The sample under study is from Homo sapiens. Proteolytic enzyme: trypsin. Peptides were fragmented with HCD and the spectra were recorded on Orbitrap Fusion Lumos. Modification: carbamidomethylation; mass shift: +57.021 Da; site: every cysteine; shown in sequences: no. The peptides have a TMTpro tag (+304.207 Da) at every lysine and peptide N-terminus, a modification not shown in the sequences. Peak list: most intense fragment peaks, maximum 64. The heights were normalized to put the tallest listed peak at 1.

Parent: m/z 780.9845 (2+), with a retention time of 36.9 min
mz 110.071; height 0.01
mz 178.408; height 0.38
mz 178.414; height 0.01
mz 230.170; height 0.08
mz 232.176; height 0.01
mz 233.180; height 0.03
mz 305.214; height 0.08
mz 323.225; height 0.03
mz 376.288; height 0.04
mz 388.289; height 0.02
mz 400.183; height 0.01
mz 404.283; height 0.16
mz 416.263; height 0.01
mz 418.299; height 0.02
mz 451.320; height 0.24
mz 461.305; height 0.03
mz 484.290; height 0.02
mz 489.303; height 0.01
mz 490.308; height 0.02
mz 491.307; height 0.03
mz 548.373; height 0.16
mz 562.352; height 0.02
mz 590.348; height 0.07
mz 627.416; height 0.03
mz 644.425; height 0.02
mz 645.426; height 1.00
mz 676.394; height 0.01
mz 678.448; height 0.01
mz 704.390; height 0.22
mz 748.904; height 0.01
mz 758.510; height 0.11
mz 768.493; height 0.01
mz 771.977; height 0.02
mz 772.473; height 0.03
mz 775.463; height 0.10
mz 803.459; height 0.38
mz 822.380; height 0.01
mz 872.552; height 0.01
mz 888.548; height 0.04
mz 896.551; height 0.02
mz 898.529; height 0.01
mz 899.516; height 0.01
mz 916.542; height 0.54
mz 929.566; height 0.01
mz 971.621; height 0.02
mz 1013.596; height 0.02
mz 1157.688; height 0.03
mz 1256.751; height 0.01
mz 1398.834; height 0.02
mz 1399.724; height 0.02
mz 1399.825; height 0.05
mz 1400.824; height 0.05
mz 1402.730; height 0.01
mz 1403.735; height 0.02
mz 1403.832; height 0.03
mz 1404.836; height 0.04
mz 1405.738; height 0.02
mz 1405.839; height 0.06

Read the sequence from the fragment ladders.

The 2+ precursor ion, m/z 780.9845, has neutral mass 1559.954 Da.

Take water plus a proton (19.018) as the start and read the y series from the C-terminus:
y1 451.320: +432.302 = K(+304.21)
y2 548.373: +97.053 = P
y3 645.426: +97.053 = P
y4 758.510: +113.084 = L/I
y6 971.621: +213.111 = possibly G + R, or N + V (order not shown)
y 1157.688: +186.067 = possibly W, or A + D, or E + G (order not shown)
Intact peptide (MH+) less the final y ion: 403.27 = V with the terminal +304.21

b series read N-terminus first; origin at a proton (1.007):
b1 404.283: +403.276 = V with the terminal +304.21
b2 461.305: +57.022 = G
b3 590.348: +129.043 = E
b4 704.390: +114.042 = N
b5 803.459: +99.069 = V
b6 916.542: +113.083 = L/I
b7 1013.596: +97.054 = P
Subtracting water and the last b ion from MH+: 529.36 = possibly K(+304.21) + P (order not shown)

The spectrum is assigned to VGENVLPPK, calculated mass 1559.953 Da. The masses do not tell L from I, so that choice is not read from the ladders.

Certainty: firm
Peak annotations:
| m/z | ion |
|---|---|
| 451.320 | y1 |
| 548.373 | y2 |
| 645.426 | y3 |
| 758.510 | y4 |
| 971.621 | y6 |
| 1157.688 | y8 |
| 404.283 | b1 |
| 461.305 | b2 |
| 590.348 | b3 |
| 704.390 | b4 |
| 803.459 | b5 |
| 916.542 | b6 |
| 1013.596 | b7 |
| 627.416 | y3-H2O |
| 898.529 | b6-H2O |
| 899.516 | b6-NH3 |
| 376.288 | a1 |
| 562.352 | a3 |
| 676.394 | a4 |
| 775.463 | a5 |
| 888.548 | a6 |
| 771.977 | prec-H2O++ |
| 772.473 | prec-NH3++ |
| 400.183 | int GENV |
| 305.214 | intact tag |